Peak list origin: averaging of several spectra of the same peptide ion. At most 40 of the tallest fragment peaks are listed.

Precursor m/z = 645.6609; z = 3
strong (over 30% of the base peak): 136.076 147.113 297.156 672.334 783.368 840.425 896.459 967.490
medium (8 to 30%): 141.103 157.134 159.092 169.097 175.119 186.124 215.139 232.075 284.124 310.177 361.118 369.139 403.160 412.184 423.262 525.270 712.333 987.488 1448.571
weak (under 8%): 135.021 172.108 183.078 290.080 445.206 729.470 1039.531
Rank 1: IPADQFPAQALAC[+57.0215]ELYK - very high
Modified residues: carbamidomethylation on C13; Molecular formula: C88H135N21O26S; Share of listed intensity explained: 83%; Backbone bonds with an ion: 10 of 16; Protein match: Tryptophanase (tnaA, P0A853); Location: 371-387; Species: Escherichia coli; Residues the ladder does not order: I1-Q5, P7-A8, C13-E14
Annotated peaks: imm Y (136.076) | internal PA-CO (141.103) | y1 (147.113) | internal PA (169.097) | internal AC[+57.0215] (232.075) | internal PAD (284.124) | internal C[+57.0215]E (290.080) | internal PAQ (297.156) | y2 (310.177) | internal AC[+57.0215]E (361.118) | internal C[+57.0215]EL (403.160) | internal PADQ (412.184) | y3 (423.262) | b5 (525.270) | b6 (672.334) | y5 (712.333) | y6 (783.368) | b8 (840.425) | y7 (896.459) | y8 (967.490)

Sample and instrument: Species sampled: Escherichia coli. How were the ions fragmented? By HCD.